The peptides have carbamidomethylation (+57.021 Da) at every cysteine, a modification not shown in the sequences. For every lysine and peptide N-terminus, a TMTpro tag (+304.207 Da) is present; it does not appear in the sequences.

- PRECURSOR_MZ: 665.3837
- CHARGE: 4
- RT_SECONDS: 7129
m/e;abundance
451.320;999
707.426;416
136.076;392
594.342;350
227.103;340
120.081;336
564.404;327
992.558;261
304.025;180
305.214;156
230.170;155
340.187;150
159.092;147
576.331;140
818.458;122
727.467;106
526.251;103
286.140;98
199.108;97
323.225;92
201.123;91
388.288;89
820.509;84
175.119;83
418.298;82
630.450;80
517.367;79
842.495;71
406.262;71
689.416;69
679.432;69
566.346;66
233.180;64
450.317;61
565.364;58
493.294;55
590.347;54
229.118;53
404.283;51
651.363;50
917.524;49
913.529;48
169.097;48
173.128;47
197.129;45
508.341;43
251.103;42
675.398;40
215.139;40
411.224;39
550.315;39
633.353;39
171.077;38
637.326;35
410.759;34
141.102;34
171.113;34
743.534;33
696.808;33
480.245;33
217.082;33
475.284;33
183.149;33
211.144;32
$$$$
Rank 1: TSTILGDITSIPELADYIK
ID confidence: secure, 99%
Other possibilities: n/a
Elemental formula: C108[13C]14H202N22[15N]4O38; Monoisotopic mass: 2657.5024 Da; Explained intensity: 68%; Bonds covered: 11 of 18; Precursor neutral mass: 2657.506 Da; Order not fixed by the main ion series: G6-D7, I8-L14
Fragment assignments: {"y1": 451.320, "b4": 707.426, "Imm-Y": 136.076, "b3": 594.342, "internal-PE": 227.103, "y2": 564.404, "b7": 992.558, "cleaved tag": 305.214, "internal-IPE": 340.187, "b3-H2O": 576.331, "y3": 727.467, "internal-PELAD": 526.251, "internal-LGD": 286.140, "internal-PE-CO": 199.108, "internal-SI": 201.123, "b5": 820.509, "y4": 842.495, "b1": 406.262, "b4-H2O": 689.416, "a4": 679.432, "a3": 566.346, "b2": 493.294, "internal-DI": 229.118, "y5": 913.529, "internal-SI-CO": 173.128, "internal-TI-H2O": 197.129, "internal-TI": 215.139, "internal-PELA": 411.224, "internal-LG": 171.113, "b2-H2O": 475.284, "internal-IP-CO": 183.149, "internal-IP": 211.144}

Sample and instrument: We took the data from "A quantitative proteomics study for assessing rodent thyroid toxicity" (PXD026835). Taxon: Rattus norvegicus. Sample conditions: strain: Wistar (RjHan:WI), male; material: liver; fraction: 2. Digestion of the proteins employed trypsin. Fragment spectra were generated by HCD and measured on Q Exactive HF.